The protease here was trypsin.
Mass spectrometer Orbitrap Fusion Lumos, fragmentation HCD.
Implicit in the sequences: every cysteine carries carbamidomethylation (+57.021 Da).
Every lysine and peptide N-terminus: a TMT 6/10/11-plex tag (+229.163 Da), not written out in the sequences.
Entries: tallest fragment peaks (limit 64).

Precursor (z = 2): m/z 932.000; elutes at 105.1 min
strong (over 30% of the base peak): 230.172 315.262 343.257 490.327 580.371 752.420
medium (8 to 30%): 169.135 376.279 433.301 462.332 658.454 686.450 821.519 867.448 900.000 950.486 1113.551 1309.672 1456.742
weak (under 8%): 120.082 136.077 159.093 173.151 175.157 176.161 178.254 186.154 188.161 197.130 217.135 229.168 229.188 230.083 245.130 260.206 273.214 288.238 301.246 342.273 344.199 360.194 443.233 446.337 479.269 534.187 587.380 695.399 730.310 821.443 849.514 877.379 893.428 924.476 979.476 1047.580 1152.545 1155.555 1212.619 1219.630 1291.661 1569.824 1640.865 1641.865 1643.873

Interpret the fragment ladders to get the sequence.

The neutral mass is 1861.985 Da for the 2+ precursor at m/z 932.000.

Starting from water plus a proton (19.018), the y series reads from the C-terminus:
y1 376.279: +357.261 = K(+229.16)
y2 433.301: +57.022 = G
y3 580.371: +147.070 = F
y4 695.399: +115.028 = D
y5 752.420: +57.021 = G
y6 867.448: +115.028 = D
What is left from the last y ion to MH+: 995.54 = an unread stretch

b series, N-terminal residue first, counted from a proton (1.007):
b1 343.257: +342.250 = L/I with the terminal +229.16
b2 490.327: +147.070 = F
b3 587.380: +97.053 = P
b4 686.450: +99.070 = V
b5 849.514: +163.064 = Y

From b 849.514, y 867.448 and the neutral mass: 147.04 = M(+15.99)

For the matched peptide, IFPVYM[+15.9949]DGDFGK, the calculated mass is 1861.969 Da. Caveat: nothing in these steps tells L from I.

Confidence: very high
Labelled peaks: F immonium = 120.082, Y immonium = 136.077, int PV-CO = 169.135, int PV = 197.130, int FP-CO = 217.135, intact tag = 230.172, int FP = 245.130, a1 = 315.262, b1 = 343.257, int FPV = 344.199, int PVY = 360.194, y1 = 376.279, y2 = 433.301, a2 = 462.332, b2 = 490.327, y3 = 580.371, b3 = 587.380, a4 = 658.454, b4 = 686.450, y4 = 695.399, y5 = 752.420, a5 = 821.519, b5 = 849.514, y6 = 867.448, prec-CH4SO^2 = 900.000, y7-CH4SO = 950.486, b7-CH4SO = 1047.580, y8-CH4SO = 1113.551, y9-CH4SO = 1212.619, b9-CH4SO = 1219.630, y10-CH4SO = 1309.672, y11-CH4SO = 1456.742